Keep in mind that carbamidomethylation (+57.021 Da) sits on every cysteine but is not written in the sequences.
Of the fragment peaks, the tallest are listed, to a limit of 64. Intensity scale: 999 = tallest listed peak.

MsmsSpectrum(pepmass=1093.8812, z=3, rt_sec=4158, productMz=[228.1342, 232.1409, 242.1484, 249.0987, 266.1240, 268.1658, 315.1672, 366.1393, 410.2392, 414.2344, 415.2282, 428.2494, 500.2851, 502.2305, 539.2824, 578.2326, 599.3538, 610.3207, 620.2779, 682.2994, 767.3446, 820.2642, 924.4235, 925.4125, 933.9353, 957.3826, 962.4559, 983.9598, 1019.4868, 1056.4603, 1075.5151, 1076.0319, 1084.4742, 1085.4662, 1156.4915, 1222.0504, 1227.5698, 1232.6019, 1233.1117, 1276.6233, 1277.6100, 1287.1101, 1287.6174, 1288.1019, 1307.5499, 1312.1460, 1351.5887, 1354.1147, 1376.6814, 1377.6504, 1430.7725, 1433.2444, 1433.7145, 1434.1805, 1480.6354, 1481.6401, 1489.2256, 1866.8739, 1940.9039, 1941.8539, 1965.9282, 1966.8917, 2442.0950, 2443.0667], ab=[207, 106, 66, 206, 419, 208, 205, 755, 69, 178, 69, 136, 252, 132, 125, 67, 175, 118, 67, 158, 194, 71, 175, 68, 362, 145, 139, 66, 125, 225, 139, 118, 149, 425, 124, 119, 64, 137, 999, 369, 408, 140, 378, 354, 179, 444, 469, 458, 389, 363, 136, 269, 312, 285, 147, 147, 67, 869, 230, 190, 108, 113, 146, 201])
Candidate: VSVQLEASPAFLAVPVEKEQAPHCICAN[Deamidated]GR as its M+1 isotope - very likely
Modified residues: deamidation on N28; Monoisotopic mass: 3277.6224 Da; Protein match: Alpha-2-macroglobulin (A2M, P01023); Position in protein: 824-853; Organism: Homo sapiens; Neutral mass: 3278.622 Da (M+1 peak)
Matched peaks: 232.1409 -> y2; 268.1658 -> b3-H2O; 315.1672 -> int(SVQ); 414.2344 -> b4; 428.2494 -> int(SVQL); 500.2851 -> int(PAFLA); 578.2326 -> y5; 599.3538 -> int(PAFLAV); 925.4125 -> y16-NH3 2+; 933.9353 -> y16 2+; 1075.5151 -> y19 2+; 1085.4662 -> y9; 1156.4915 -> y10; 1233.1117 -> y22 2+; 1276.6233 -> y23 2+; 1312.1460 -> y24 2+; 1376.6814 -> y25 2+; 1866.8739 -> y16; 1965.9282 -> y17

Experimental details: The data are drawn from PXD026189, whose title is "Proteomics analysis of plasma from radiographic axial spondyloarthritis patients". Species: Homo sapiens. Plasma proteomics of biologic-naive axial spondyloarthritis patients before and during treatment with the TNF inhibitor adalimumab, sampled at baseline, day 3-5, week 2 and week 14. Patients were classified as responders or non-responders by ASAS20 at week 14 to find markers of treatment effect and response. Conditions of this sample: material: depleted plasma; time: baseline; treatment: none (pre-treatment); clinical group: axial spondyloarthritis, responder. Proteolysis: trypsin. Instrument for these spectra: Q Exactive HF.